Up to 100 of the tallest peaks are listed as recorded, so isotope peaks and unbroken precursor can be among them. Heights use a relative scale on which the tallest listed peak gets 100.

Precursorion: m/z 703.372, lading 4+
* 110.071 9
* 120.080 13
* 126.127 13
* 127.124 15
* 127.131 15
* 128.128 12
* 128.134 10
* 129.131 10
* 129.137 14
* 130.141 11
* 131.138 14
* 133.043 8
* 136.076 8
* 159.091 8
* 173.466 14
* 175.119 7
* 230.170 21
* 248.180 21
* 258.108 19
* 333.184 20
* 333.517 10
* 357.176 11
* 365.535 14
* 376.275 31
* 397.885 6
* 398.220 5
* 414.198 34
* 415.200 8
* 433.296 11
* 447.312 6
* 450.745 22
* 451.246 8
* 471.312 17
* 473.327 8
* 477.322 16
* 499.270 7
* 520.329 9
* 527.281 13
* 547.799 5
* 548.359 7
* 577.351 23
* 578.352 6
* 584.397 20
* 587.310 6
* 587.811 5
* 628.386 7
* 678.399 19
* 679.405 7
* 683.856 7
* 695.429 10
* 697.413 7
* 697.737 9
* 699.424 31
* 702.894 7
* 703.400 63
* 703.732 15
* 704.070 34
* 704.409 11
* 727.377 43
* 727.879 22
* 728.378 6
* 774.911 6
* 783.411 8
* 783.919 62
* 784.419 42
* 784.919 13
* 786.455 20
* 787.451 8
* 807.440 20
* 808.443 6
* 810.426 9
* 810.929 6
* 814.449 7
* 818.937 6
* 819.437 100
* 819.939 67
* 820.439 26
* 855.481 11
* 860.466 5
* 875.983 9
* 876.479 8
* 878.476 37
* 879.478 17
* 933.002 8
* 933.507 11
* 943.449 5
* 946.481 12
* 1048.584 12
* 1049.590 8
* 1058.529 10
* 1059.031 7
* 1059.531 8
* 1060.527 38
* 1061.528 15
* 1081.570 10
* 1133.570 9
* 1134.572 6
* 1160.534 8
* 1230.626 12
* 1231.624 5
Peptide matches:
- (+229.16)-QIIDSC(+57.02)NIAISERPSSDFATK(+229.16) (almost certain, 99%)
Modified residues: a TMT 6/10/11-plex tag on the N-terminus, carbamidomethylation on C6 and a TMT 6/10/11-plex tag on K21
Molecular formula: C115[13C]8H202N30[15N]2O40S
Cleavages seen: 15 of 20
Protein: DNA mismatch repair protein msh2-like protein (CTHT_0016610, G0S2B1)
Residues: 210-230
Taxon: Chaetomium thermophilum
Observed mass: 2809.459 Da
Residues the ladder does not order: Q1-I2, E12-R13, P14-D17
Annotated peaks:
* 376.275 = y1
* 477.322 = y2
* 548.359 = y3
* 695.429 = y4
* 1081.570 = y8
* 683.856 = y10²⁺
* 727.377 = y11²⁺
* 783.919 = y12²⁺
* 819.437 = y13²⁺
* 875.983 = y14²⁺
* 933.002 = y15²⁺
* 471.312 = b2
* 584.397 = b3
* 699.424 = b4
* 786.455 = b5
* 946.481 = b6
* 1060.527 = b7
* 1058.529 = b17²⁺
* 678.399 = y4-NH3
* 774.911 = y12-H2O²⁺
* 810.426 = y13-H2O²⁺
* 120.080 = F immonium
* 133.043 = C(cam) immonium
* 230.170 = tag ion
* 126.127 = reporter ion
* 127.124 = reporter ion
* 127.131 = reporter ion
* 128.128 = reporter ion
* 128.134 = reporter ion
* 129.131 = reporter ion
* 129.137 = reporter ion
* 130.141 = reporter ion
* 131.138 = reporter ion
* 679.405 = y4-NH3 iso1
* 727.879 = y11²⁺ iso1
* 728.378 = y11²⁺ iso2
* 784.419 = y12²⁺ iso1
* 784.919 = y12²⁺ iso2
* 787.451 = b5 iso1
* 810.929 = y13-H2O²⁺ iso1
* 819.939 = y13²⁺ iso1
* 820.439 = y13²⁺ iso2
* 876.479 = y14²⁺ iso1
* 933.507 = y15²⁺ iso1
* 1059.031 = b17²⁺ iso1
* 1059.531 = b17²⁺ iso2
* 1061.528 = b7 iso1

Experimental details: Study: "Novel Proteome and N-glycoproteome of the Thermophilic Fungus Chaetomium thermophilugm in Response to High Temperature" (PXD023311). Sampled organism(s): Thermochaetoides thermophila. Sample details: strain: CGMCC 3.17990; material: mycelium; medium: CCM medium; time: 3 days growth; temperature: 30, 50 and 55 °C mixed in one TMT set; fraction: 3. The proteins had been digested by trypsin. The mass spectrometer used was Q Exactive Plus, with HCD as the fragmentation method.